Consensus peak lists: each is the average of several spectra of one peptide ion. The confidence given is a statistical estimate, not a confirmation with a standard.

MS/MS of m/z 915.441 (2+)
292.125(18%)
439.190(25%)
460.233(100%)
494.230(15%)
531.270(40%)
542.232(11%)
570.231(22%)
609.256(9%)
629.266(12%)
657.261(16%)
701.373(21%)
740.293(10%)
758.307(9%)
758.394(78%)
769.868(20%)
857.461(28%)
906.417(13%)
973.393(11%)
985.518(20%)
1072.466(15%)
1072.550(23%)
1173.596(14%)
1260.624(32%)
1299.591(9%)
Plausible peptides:
- GYAFMSTSQVGGLAPESK (almost certain, 99%)
Monoisotopic mass: 1828.8665 Da
Intensity explained: 96%
Bonds covered: 11 of 17
Order not shown by the fragments: G1-A3, G12-L13, P15-K18
Interpreted peaks:
* 460.23 = y4
* 531.27 = y5
* 701.37 = y7
* 758.39 = y8
* 857.46 = y9
* 985.52 = y10
* 1072.55 = y11
* 1173.60 = y12
* 1260.62 = y13
* 769.87 = y15^2
* 292.13 = b3
* 439.19 = b4
* 570.23 = b5
* 657.26 = b6
* 758.31 = b7
* 973.39 = b9
* 1072.47 = b10
* 1299.59 = b13
* 740.29 = b7-18
* 542.23 = a5
* 629.27 = a6
* 906.42 = precursor-18^2

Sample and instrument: Organism: Zea mays. Fragmentation used: CID.